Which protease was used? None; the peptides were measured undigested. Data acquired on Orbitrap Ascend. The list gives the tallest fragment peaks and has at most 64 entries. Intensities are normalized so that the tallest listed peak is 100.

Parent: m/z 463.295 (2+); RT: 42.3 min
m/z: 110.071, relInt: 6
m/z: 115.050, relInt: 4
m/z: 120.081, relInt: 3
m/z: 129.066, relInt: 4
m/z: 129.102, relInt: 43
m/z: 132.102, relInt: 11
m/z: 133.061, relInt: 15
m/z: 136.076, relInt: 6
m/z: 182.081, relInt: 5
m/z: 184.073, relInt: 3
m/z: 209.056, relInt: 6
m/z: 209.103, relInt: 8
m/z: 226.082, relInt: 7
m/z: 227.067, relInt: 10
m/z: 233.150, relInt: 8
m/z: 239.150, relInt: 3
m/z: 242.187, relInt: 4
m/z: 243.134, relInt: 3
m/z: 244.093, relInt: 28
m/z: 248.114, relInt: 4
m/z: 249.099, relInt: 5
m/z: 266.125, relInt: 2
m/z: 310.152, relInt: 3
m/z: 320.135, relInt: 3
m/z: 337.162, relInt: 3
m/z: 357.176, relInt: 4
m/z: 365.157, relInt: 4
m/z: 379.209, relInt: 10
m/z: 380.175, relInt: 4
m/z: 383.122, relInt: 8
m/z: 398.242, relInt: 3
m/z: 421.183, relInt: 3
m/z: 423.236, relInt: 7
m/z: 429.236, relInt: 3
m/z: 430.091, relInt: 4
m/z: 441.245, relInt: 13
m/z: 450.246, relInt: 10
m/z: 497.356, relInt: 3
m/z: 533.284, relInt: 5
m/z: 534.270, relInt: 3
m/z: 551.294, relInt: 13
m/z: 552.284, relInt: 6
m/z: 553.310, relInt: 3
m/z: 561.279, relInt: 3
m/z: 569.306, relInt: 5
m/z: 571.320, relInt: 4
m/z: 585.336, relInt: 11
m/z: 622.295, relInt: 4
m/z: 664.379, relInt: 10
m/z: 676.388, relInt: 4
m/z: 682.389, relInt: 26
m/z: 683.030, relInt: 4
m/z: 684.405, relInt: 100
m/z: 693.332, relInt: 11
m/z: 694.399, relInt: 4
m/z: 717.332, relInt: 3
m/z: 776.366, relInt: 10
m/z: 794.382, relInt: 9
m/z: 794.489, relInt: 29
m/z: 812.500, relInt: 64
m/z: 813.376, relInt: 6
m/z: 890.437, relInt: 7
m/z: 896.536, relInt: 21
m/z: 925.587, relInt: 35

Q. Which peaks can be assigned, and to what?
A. 132.102 is y1 | 429.236 is y4 | 585.336 is y5 | 684.405 is y6 | 812.500 is y7 | 242.187 is b2 | 497.356 is b4 | 794.489 is b7 | 243.134 is y2-18 | 398.242 is y7-17^2+ | 925.587 is precursor

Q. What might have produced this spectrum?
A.
* IKVRPAEL	almost certain
Likely interfering peptide: DQLQHATL [z=2] - 233.150 is y2 | 244.093 is b2 | 357.176 is b3 | 441.245 is y4 | 569.306 is y5 | 622.295 is b5 | 682.389 is y6 | 693.332 is b6 | 794.382 is b7